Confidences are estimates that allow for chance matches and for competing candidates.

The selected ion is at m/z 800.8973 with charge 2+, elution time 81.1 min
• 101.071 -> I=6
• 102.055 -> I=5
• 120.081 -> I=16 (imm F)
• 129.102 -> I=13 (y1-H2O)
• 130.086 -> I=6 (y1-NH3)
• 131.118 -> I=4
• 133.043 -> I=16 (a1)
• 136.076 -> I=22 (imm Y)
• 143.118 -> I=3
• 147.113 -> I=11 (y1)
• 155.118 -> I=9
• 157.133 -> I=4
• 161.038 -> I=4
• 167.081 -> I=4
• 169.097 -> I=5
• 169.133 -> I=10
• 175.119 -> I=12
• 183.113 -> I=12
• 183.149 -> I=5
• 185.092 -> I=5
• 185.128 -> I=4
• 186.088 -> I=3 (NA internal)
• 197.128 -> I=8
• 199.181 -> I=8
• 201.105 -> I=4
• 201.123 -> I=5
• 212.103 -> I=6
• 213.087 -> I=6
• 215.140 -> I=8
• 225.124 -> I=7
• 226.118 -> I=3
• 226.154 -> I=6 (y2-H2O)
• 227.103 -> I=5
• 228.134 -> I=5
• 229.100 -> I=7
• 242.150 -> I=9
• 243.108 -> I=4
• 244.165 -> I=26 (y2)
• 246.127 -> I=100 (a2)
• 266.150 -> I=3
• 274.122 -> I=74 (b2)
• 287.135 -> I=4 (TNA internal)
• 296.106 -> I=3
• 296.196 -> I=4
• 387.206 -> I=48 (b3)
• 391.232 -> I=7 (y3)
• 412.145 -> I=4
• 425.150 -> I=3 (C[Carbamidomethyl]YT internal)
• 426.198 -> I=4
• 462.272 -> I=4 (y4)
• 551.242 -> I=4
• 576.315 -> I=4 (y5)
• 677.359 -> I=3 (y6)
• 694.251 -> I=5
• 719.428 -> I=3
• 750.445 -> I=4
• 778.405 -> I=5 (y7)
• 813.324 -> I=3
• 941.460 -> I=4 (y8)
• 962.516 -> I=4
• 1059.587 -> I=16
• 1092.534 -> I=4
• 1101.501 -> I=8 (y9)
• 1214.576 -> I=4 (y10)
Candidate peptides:
1. C[Carbamidomethyl]LLIC[Carbamidomethyl]YTTNAFPK, 0.99
Modified residues: carbamidomethylation on C1 and carbamidomethylation on C5 | Monoisotopic mass: 1599.7789 Da | Error: +0.7 ppm | Matched intensity: 62% | Backbone bonds with an ion: 11 of 12 | Protein: Rho-related GTP-binding protein RhoG (RHOG, P84095) | Position in protein: 18-30

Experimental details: The sample was taken from Homo sapiens. The study characterises protein phosphorylation changes in human primary macrophages infected with influenza A virus (H3N2 Udorn) for 6 hours, compared with uninfected cells. Digested lysates were fractionated by strong cation exchange, and the fractions were phosphopeptide-enriched and analysed by LC-MS/MS. Conditions of this sample: material: primary macrophages; treatment: influenza A virus infection (H3N2 Udorn); time: 6 h; extract: phosphopeptide enrichment (iron affinity); method: Q Exactive positive DDA top10 HCD, 110 min gradient. Fragmented by HCD.